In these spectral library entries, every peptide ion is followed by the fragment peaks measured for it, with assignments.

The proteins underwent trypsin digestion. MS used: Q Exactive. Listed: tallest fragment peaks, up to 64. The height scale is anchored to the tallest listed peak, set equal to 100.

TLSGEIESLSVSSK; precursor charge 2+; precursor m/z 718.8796
101.071 10
102.056 9 imm. E
110.072 2
112.006 2
120.081 4
129.103 8 y1-H2O+
130.086 6 y1-NH3+
136.076 6
141.102 2
142.123 2
145.061 6 internal-SG
147.113 9 y1+
155.117 5
169.134 3
173.129 2 internal-LS-CO
183.113 2 internal-LS-H2O
187.072 3 internal-GE
187.108 5 internal-SV
187.145 100 a2+
197.129 6 b2-H2O+
200.140 31
201.123 2 internal-LS
204.135 3
215.140 23 b2+
228.134 15
234.145 5 y2+
243.134 6 internal-EI
258.144 1 internal-LSG
264.134 1
274.104 11 internal-SGE
282.181 2
285.228 7
298.140 2
300.155 1 internal-GEI
302.170 2 b3+
321.178 17 y3+
323.211 1
341.181 2 b4-H2O+
341.219 3
354.167 1
357.139 2
367.198 6
381.177 2
387.187 2 internal-LSGE
420.248 5 y4+
448.027 1
470.223 2 b5-H2O+
507.278 13 y5+
553.266 2
585.248 2
599.279 2
620.358 5 y6+
707.398 13 y7+
795.370 2
818.428 3 y8-H2O+
836.439 18 y8+
949.515 10 y9+
965.464 2
1095.503 2
1129.298 2
1135.579 3 y11+
1208.594 2
1222.617 15 y12+
1223.596 3
Probability: 0.99

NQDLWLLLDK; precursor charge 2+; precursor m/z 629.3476
87.055 48 a1+
88.040 30 imm. D
98.024 10
101.072 12 imm. Q
110.072 9
115.051 20
120.081 50
129.103 33 y1-H2O+
130.087 20 y1-NH3+
132.077 75
136.076 25
143.118 10
147.113 47 y1+
159.092 62 imm. W
181.061 8
184.072 12
198.088 8
199.181 11 internal-LL-CO
200.140 8
201.123 11 internal-DL-CO
207.099 17
209.056 25
215.139 7
226.083 57 b2-NH3+
226.119 11
227.176 15 internal-LL
229.118 10 internal-DL
235.108 8
243.109 43 b2+
249.160 15
262.140 89 y2+
272.176 17 internal-LW-CO
282.073 9
300.171 53 internal-LW
323.099 18
324.083 42
326.173 11
341.110 28 b3-NH3+
342.203 12 internal-LLD
358.136 47 b3+
375.224 87 y3+
409.174 10
412.203 11
413.255 43 internal-LWL
415.198 63 internal-DLW
430.212 11
436.184 12
455.289 8 internal-LLLD
487.251 14
488.309 100 y4+
526.233 11
526.340 9 internal-LWLL
528.282 50 internal-DLWL
553.241 14
601.394 100 y5+
623.251 13
641.370 25
772.366 7
787.472 100 y6+
900.554 43 y7+
909.421 9
1015.584 78 y8+
1125.633 18 y9-H2O+
1153.625 8
Probability: 0.99

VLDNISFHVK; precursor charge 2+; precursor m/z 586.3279
84.044 3
84.082 13 imm. K-NH3
86.097 99 imm. L/I
87.056 5 imm. N
88.040 4 imm. D
102.056 3
110.072 21 imm. H
120.081 8 imm. F
129.103 17 y1-H2O+
130.087 6 y1-NH3+
136.076 9
147.113 11 y1+
156.077 7
157.134 3
183.113 5 internal-IS-H2O
185.129 4
185.165 100 a2+
198.527 4
200.140 11 internal-NI-CO
201.124 4 internal-IS
209.140 4 internal-HV-CO
213.160 40 b2+
215.140 5
227.103 5
228.134 6 internal-NI
230.078 7 internal-DN
230.130 4
237.135 12 internal-HV
246.182 6 y2+
258.125 4
284.197 5
285.136 5 internal-FH
317.176 9
328.189 3 b3+
343.162 8 internal-LDN
354.158 4 internal-SFH-H2O
372.167 17 internal-SFH
373.151 4
373.208 31
383.241 21 y3+
384.205 4 internal-FHV
397.211 4
412.186 4
436.696 4
457.229 5
471.236 9 internal-SFHV
487.252 6
530.309 8 y4+
559.253 3
588.299 16
617.341 35 y5+
686.328 11
698.365 4
703.326 24
714.322 23
730.427 9 y6+
813.393 8
844.471 15 y7+
889.406 25
942.478 6 y8-NH3+
959.497 28 y8+
960.449 21
961.435 13
1072.584 5 y9+
Probability: 0.99